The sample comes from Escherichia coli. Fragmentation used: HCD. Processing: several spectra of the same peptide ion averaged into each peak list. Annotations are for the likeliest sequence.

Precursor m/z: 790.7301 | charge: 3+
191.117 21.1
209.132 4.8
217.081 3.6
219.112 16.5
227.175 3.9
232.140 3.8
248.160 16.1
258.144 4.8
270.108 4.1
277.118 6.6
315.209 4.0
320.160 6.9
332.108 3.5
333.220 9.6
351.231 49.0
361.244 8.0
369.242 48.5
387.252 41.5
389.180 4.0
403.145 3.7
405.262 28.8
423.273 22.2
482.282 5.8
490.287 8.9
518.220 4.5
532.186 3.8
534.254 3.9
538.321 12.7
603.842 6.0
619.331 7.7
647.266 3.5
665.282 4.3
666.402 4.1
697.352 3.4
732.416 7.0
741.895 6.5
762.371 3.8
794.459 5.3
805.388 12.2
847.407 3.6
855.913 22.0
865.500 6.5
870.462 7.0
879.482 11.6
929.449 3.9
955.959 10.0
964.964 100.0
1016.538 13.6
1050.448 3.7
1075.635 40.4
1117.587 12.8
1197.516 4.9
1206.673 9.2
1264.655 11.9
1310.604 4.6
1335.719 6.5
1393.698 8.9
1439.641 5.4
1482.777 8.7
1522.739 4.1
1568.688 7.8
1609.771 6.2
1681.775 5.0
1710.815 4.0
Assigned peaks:
232.14: y2 +GR
482.28: y4 +HL
666.40: y6 +AL
794.46: y7 +Q
865.50: y8 +A
1075.64: y10 +PL
538.32: y10^2
1206.67: y11 +M
603.84: y11^2
1335.72: y12 +E
1482.78: y13 +F
741.90: y13^2
870.46: y16^2 +SAV
403.15: b4
532.19: b5 +E
270.11: b3-H2O
Suggested sequence: ASEDEVSAVFEMPLAQALHLGR 80% / (cm)-ASEGEVSAVFEMPLAQALHLGR 10%